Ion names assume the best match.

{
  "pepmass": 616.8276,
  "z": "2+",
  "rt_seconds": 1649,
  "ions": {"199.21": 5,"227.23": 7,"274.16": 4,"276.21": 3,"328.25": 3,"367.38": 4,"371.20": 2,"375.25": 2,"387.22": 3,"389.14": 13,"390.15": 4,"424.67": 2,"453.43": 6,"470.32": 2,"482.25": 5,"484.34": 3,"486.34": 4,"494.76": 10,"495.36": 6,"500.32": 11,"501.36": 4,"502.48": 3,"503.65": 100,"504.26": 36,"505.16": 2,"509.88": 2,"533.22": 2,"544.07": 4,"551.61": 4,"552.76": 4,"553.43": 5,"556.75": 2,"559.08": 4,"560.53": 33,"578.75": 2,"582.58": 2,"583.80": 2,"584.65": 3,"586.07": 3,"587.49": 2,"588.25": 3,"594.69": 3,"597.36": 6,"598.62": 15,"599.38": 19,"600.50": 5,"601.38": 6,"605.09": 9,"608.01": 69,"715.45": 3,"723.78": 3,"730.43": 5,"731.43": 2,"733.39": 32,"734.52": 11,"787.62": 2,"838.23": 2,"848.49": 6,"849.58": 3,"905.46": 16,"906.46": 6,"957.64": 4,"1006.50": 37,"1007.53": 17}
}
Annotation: 276.21: y2 | 375.25: y3 | 733.39: y6 | 848.49: y7 | 905.46: y8 | 1006.50: y9 | 503.65: y9²⁺ | 560.53: y10²⁺ | 227.23: b2 | 328.25: b3 | 500.32: b5 | 730.43: b7 | 957.64: b9 | 486.34: y4-NH3 | 601.38: y5-NH3 | 715.45: y6-H2O | 494.76: y9-H2O²⁺ | 482.25: b5-H2O | 597.36: b6-H2O | 199.21: a2 | 608.01: precursor-H2O²⁺ | 501.36: b5 isotope | 731.43: b7 isotope | 734.52: y6 isotope | 849.58: y7 isotope | 906.46: y8 isotope | 1007.53: y9 isotope
Possible identities:
#1 ILTGDN(deam)DKVTR: 95%
Modified residues: deamidation on N6 | Error: -0.1 ppm | Intensity explained: 68% | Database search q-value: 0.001 | Neutral mass: 1231.641 Da | Order taken from the database: N6-D7, T10-R11

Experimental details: The sample material stems from Clostridioides difficile 050-P50-2011. Recorded for this sample: material: cells (cytoplasmic proteome); genotype: wild type; treatment: low iron; dose: 0.2 µM iron; time: exponential growth phase; medium: Clostridium difficile minimal medium (CDMM). Digestion enzyme: trypsin. Tandem mass spectra were obtained on LTQ Orbitrap Elite by means of CID fragmentation. Fragment tolerance: 0.5 m/z.